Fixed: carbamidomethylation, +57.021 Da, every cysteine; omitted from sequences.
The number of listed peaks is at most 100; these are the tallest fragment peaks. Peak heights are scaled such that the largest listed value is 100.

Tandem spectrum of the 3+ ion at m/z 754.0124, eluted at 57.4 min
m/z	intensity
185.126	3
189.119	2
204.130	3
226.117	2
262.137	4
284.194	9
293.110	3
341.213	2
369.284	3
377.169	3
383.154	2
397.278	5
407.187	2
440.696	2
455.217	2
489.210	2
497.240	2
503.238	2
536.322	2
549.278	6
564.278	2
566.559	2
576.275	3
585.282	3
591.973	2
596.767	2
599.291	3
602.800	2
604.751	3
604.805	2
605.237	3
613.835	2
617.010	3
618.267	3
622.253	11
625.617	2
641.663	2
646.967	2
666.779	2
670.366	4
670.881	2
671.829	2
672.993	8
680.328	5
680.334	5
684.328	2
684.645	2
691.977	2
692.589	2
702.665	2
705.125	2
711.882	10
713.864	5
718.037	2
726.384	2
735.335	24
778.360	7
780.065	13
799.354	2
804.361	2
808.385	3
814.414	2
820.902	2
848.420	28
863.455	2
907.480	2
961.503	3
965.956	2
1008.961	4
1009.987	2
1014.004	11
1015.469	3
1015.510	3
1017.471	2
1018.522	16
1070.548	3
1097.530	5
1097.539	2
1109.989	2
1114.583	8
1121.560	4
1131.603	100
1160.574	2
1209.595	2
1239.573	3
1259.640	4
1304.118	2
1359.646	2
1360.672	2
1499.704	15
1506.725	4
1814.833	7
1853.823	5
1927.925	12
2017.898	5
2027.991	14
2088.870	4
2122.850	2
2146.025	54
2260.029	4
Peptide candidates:
  DKYDTMFYVDDAHGEGVLGK (very likely, 90%)
Modified residues: none | Molecular formula: C100H146N24O34S | Mass error: -0.0 ppm | Explained intensity: 5% | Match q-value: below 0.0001 | Neutral mass: 2259.015 Da | Order taken from the database: D1-K2, D4-M6, Y8-V9, D10-K20
Peak assignments: 1097.530: y11+ | 1359.646: y13+ | 680.328: y13++ | 1506.725: y14+ | 1853.823: y17+ | 1008.961: y18++ | 407.187: b3+ | 671.829: y13-NH3++ | 226.117: b2-H2O+

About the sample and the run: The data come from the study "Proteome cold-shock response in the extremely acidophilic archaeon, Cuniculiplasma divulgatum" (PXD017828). Sample species: Cuniculiplasma divulgatum. Recorded for this sample: strain: S5 (JCM 30642T); material: cells; medium: modified DSMZ medium 88. The protein sample was treated with trypsin for digestion.